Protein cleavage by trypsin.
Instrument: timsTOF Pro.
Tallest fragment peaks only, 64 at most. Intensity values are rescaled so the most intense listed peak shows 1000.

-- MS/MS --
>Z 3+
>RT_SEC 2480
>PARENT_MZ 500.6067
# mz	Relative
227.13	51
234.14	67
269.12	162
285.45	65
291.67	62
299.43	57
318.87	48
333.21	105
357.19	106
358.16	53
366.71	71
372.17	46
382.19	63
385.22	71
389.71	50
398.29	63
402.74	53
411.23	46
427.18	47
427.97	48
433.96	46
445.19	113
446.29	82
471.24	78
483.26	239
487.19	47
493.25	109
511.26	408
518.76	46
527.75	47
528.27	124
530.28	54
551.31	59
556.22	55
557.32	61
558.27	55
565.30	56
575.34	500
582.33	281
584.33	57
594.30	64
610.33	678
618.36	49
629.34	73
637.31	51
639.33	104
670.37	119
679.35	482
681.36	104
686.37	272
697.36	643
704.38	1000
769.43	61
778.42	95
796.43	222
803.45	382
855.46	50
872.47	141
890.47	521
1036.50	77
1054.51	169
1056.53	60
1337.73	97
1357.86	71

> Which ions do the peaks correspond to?
234.14	y2
333.21	y3
446.29	y4
575.34	y5
704.38	y6
803.45	y7
890.47	y8
357.19	b3
511.26	b5
610.33	b6
697.36	b7
796.43	b8
1054.51	b10
527.75	b10++
557.32	y5-H2O
686.37	y6-H2O
872.47	y8-H2O
269.12	b2-NH3
493.25	b5-H2O
679.35	b7-H2O
778.42	b8-H2O
389.71	b8-H2O++
1036.50	b10-H2O
518.76	b10-H2O++
483.26	a5
582.33	a6
445.19	internal-SVEE
471.24	internal-VEEI

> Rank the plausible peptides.
ERAPGVSVEEIVSK - 99%

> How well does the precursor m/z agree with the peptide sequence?
The expected m/z is 500.6070, making the error -0.6 ppm.

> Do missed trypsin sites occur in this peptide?
1 in total, after R2.

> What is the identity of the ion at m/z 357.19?
m/z 357.19: b3, the first 3 residues (ERA), charge 1+.

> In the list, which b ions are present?
b3, b5, b6, b7, b8 and b10.